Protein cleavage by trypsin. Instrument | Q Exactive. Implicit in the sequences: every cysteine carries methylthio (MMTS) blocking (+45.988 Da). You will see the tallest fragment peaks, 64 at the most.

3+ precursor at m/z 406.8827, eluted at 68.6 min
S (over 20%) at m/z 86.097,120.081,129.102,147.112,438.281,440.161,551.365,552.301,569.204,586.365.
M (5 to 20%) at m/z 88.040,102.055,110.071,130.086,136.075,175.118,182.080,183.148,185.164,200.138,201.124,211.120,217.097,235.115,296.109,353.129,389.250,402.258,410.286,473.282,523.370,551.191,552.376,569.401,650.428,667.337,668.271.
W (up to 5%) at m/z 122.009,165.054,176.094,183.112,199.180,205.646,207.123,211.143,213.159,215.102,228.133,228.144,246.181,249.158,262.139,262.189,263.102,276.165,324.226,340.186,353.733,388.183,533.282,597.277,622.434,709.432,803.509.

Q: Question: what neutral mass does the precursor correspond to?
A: 1217.626 Da, calculated as (m/z − 1.00728) × 3.

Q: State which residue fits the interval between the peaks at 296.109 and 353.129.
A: The residue mass of glycine (G) is 57.021, which matches the gap of 57.020.

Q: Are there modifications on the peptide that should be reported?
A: No, there is none to report.

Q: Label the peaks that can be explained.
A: 86.097: imm(L/I), 102.055: imm(E), 129.102: y1-18, 130.086: y1-17, 147.112: y1, 183.148: internal PI-28, 185.164: internal LV-28, 211.120: b2-17, 211.143: internal PI, 213.159: internal LV, 228.144: b2, 296.109: y2, 324.226: internal PIL, 353.129: y3, 410.286: a4, 438.281: b4, 440.161: y4, 523.370: a5, 551.191: y5-18, 551.365: b5, 569.204: y5, 622.434: a6, 650.428: b6, 668.271: y6

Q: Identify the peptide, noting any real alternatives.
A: ARPILVESGCK, very high

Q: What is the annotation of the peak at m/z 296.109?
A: m/z: 296.109 | Ion: y2 | Description: the last 2 residues (CK), charge 1+

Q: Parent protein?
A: Sphingoid long chain base kinase 4 (LCB4, Q12246), residues 250 to 260.